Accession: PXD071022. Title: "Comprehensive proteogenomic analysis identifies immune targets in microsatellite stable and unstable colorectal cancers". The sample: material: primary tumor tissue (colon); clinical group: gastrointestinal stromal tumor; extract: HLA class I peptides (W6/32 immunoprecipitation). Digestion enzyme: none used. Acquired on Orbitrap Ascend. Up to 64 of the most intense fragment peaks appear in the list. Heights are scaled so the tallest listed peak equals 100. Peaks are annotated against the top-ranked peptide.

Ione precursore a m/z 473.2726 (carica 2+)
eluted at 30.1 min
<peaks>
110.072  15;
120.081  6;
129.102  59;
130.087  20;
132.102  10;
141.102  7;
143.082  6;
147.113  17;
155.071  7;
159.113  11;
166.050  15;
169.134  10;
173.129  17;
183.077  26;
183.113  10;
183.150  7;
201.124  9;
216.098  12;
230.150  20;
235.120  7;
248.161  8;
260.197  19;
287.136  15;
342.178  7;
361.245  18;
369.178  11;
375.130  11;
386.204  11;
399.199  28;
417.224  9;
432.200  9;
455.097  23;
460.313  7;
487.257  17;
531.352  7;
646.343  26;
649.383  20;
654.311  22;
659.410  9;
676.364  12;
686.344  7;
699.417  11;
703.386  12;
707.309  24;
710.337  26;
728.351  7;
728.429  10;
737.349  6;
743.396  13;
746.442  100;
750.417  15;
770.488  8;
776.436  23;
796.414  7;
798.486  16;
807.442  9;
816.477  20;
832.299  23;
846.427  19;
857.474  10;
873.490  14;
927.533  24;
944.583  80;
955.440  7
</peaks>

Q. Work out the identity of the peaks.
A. 132.102 [y1]; 260.197 [y2]; 361.245 [y3]; 460.313 [y4]; 531.352 [y5]; 659.410 [y6]; 746.442 [y7]; 287.136 [b3]; 686.344 [b7]; 728.429 [y7-H2O]; 857.474 [y8-NH3]; 183.077 [b2-NH3]; 386.204 [int(SQAV)]

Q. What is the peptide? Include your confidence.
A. AQSQAVTKI (very high)

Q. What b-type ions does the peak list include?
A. b3 and b7.

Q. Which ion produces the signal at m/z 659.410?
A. Ion: y6. m/z: 659.410. Corresponds to the last 6 residues (QAVTKI), charge 1+.

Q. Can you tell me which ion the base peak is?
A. The ion observed at m/z 746.442 is y7. It represents the last 7 residues (SQAVTKI), charge 1+.